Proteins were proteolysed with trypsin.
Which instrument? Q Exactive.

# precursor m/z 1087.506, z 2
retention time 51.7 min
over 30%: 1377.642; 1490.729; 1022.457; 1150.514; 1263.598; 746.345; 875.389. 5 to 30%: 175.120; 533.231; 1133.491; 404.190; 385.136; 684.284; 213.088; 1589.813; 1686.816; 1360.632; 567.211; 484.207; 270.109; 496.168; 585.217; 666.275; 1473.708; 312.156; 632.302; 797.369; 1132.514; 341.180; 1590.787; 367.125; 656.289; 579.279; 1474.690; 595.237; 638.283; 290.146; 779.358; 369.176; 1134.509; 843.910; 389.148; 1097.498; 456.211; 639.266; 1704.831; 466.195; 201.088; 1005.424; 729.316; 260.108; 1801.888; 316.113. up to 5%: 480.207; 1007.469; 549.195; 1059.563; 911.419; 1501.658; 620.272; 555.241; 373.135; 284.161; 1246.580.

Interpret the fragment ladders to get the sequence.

The neutral mass of the precursor (m/z 1087.506, 2+) is 2172.997 Da.

Series: y; read from: C-terminus; start: water plus a proton (19.018):
y1 175.120: +156.102 = R
y2 290.146: +115.026 = D
y3 404.190: +114.044 = N
y4 533.231: +129.041 = E
y5 632.302: +99.071 = V
y6 746.345: +114.043 = N
y7 875.389: +129.044 = E
y8 1022.457: +147.068 = F
y9 1150.514: +128.057 = Q
y10 1263.598: +113.084 = L/I
y11 1377.642: +114.044 = N
y12 1490.729: +113.087 = L/I
y14 1704.831: +214.102 = a mass that would fit D + V
y15 1801.888: +97.057 = P
Gap between the last y ion and the whole peptide (MH+): 372.12 = a gap (residues unknown)

From a start of one proton (1.007), the b ions read from the N-terminal end:
b2 201.088: +200.081 = a mass that would fit A + E
b3 316.113: +115.025 = D
b4 373.135: +57.022 = G
b6 585.217: +212.082 = a mass that would fit D + P
b7 684.284: +99.067 = V
b8 797.369: +113.085 = L/I
b9 911.419: +114.050 = N

Given the precursor mass, the b ion at 585.217 and the y ion at 1704.831 break bonds that are 115.04 apart: D

Partial sequence: (200.081 Da)DGPDVLNLQFENVENDR. Leu and Ile weigh the same, so both are written L.

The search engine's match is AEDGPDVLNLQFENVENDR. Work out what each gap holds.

200.081: AE, 200.080 by calculation
Peptide mass: 2172.992 Da (calculated).

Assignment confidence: 99%
Identified fragments: 1377.642 y11 | 1490.729 y12 | 1022.457 y8 | 1150.514 y9 | 1263.598 y10 | 746.345 y6 | 875.389 y7 | 175.120 y1 | 533.231 y4 | 1133.491 y9-17 | 404.190 y3 | 385.136 int. DGPD | 684.284 b7 | 213.088 int. PD | 1686.816 y14-18 | 567.211 b6-18 | 270.109 int. DGP | 585.217 b6 | 666.275 b7-18 | 1473.708 y12-17 | 312.156 int. PDV | 632.302 y5 | 797.369 b8 | 1132.514 y9-18 | 656.289 a7 | 290.146 y2 | 779.358 b8-18 | 369.176 int. GPDV | 843.910 y14-18^2 | 1704.831 y14 | 201.088 b2 | 1005.424 y8-17 | 729.316 y6-17 | 1801.888 y15 | 316.113 b3 | 1007.469 b10-17 | 911.419 b9 | 373.135 b4 | 1246.580 y10-17